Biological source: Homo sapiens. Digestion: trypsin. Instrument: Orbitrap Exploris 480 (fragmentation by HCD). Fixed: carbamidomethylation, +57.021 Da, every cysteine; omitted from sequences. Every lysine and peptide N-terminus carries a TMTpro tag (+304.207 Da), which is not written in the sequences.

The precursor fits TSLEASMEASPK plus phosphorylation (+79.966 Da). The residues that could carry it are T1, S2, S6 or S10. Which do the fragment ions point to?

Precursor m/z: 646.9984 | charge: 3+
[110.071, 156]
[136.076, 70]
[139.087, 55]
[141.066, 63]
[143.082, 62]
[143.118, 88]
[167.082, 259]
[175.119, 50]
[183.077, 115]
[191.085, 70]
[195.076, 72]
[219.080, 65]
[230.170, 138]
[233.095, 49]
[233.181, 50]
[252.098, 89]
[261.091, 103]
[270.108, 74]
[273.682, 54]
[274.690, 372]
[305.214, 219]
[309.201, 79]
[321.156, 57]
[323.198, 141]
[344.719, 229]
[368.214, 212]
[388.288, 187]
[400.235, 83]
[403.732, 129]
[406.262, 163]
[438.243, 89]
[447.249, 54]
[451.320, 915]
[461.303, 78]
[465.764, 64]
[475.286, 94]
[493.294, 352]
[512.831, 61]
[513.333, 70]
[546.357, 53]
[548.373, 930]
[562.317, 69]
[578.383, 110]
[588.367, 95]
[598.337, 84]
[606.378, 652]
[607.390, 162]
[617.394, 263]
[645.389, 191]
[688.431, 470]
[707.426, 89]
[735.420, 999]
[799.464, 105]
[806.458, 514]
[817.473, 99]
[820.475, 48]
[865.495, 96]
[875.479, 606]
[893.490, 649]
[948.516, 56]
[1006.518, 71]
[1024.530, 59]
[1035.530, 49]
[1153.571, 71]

The site is S10: TSLEASMEAS(ph)PK. b6 at 893.490, b7 at 1024.530 and b8 at 1153.571 can be explained by S10 but not by S6. The signal assigned to b3 at 606.378, b4 at 735.420 and b6 at 893.490 is compatible with S10 and not with S2. Agreement with b3 at 606.378, b4 at 735.420 and b6 at 893.490 is found for S10 but not for T1.

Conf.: 99%
Fragment matches:
| m/z | ion |
|---|---|
| 451.32 | y1 |
| 548.37 | y2 |
| 274.69 | y2²⁺ |
| 406.26 | b1 |
| 493.29 | b2 |
| 606.38 | b3 |
| 735.42 | b4 |
| 806.46 | b5 |
| 893.49 | b6 |
| 1024.53 | b7 |
| 1153.57 | b8 |
| 617.39 | y3-H3PO4 |
| 309.20 | y3-H3PO4²⁺ |
| 688.43 | y4-H3PO4 |
| 344.72 | y4-H3PO4²⁺ |
| 817.47 | y5-H3PO4 |
| 948.52 | y6-H3PO4 |
| 475.29 | b2-H2O |
| 588.37 | b3-H2O |
| 875.48 | b6-H2O |
| 1006.52 | b7-H2O |
| 578.38 | a3 |
| 707.43 | a4 |
| 865.50 | a6 |
| 191.09 | SM-CO internal |
| 219.08 | SM internal |
| 233.10 | ME-CO internal |
| 261.09 | ME internal |
| 305.21 | tag ion |